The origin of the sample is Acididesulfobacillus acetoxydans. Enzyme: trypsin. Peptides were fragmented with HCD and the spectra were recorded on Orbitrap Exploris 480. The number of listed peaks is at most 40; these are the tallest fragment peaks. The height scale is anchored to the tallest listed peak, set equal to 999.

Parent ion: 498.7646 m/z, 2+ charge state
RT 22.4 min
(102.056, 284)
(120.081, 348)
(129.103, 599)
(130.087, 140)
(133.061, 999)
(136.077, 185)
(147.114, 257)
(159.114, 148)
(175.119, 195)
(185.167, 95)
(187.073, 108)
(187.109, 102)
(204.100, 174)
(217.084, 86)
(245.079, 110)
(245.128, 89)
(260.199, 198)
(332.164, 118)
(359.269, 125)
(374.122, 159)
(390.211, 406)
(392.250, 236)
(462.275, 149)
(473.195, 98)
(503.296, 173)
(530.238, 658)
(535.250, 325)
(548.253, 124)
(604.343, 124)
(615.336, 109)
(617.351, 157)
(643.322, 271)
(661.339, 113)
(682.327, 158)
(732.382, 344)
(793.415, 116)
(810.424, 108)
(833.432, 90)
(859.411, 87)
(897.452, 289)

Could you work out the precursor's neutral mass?
Result 995.515 Da; calc: (m/z − 1.00728) × 2.

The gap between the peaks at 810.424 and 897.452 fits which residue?
The gap amounts to 87.028; the matching residue is serine (S) at residue mass 87.032.

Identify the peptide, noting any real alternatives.
VSKFPFSAN, near certain

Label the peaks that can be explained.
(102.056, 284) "?"
(120.081, 348) "imm(F)"
(129.103, 599) "?"
(130.087, 140) "?"
(133.061, 999) "y1"
(136.077, 185) "?"
(147.114, 257) "?"
(159.114, 148) "a2"
(175.119, 195) "?"
(185.167, 95) "?"
(187.073, 108) "y2-17"
(187.109, 102) "b2"
(204.100, 174) "y2"
(217.084, 86) "?"
(245.079, 110) "?"
(245.128, 89) "?"
(260.199, 198) "?"
(332.164, 118) "int(PFS)"
(359.269, 125) "?"
(374.122, 159) "?"
(390.211, 406) "?"
(392.250, 236) "?"
(462.275, 149) "b4"
(473.195, 98) "?"
(503.296, 173) "?"
(530.238, 658) "?"
(535.250, 325) "y5"
(548.253, 124) "?"
(604.343, 124) "?"
(615.336, 109) "?"
(617.351, 157) "?"
(643.322, 271) "?"
(661.339, 113) "?"
(682.327, 158) "y6"
(732.382, 344) "?"
(793.415, 116) "b7"
(810.424, 108) "y7"
(833.432, 90) "?"
(859.411, 87) "?"
(897.452, 289) "y8"